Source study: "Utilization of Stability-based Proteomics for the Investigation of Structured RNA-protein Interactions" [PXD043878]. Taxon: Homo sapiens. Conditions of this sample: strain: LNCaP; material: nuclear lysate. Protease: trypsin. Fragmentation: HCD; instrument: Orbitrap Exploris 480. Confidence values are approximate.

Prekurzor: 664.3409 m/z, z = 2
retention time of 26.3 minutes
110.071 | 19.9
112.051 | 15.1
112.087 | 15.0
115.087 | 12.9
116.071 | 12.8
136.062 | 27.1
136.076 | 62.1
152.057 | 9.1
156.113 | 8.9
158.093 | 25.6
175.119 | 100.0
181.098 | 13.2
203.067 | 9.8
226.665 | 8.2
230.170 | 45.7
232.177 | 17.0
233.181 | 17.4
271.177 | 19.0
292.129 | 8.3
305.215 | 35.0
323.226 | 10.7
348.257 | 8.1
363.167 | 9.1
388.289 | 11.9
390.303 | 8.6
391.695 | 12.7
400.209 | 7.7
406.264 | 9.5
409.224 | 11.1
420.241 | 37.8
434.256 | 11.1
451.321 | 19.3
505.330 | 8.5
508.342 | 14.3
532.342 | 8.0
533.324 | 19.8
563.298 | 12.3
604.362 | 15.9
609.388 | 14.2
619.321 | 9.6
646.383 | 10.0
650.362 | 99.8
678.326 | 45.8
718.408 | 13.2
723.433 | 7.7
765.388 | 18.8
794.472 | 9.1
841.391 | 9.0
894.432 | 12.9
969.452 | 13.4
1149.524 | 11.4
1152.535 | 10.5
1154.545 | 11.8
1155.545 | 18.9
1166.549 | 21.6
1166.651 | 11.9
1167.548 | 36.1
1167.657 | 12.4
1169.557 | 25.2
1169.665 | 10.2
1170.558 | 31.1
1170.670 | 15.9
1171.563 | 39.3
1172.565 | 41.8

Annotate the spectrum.
immonium R-NH3 = 112.087, immonium Y = 136.076, y1-NH3 = 158.093, y1 = 175.119, y2-NH3 = 271.177, cleaved tag = 305.215, int. YQA = 363.167, a1 = 406.264, b1 = 434.256, b2 = 563.298, y5 = 650.362, b3 = 678.326, y6 = 765.388, b4 = 841.391, y7 = 894.432, b5 = 969.452

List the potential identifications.
(tmtpro)-EEDYQALR 0.99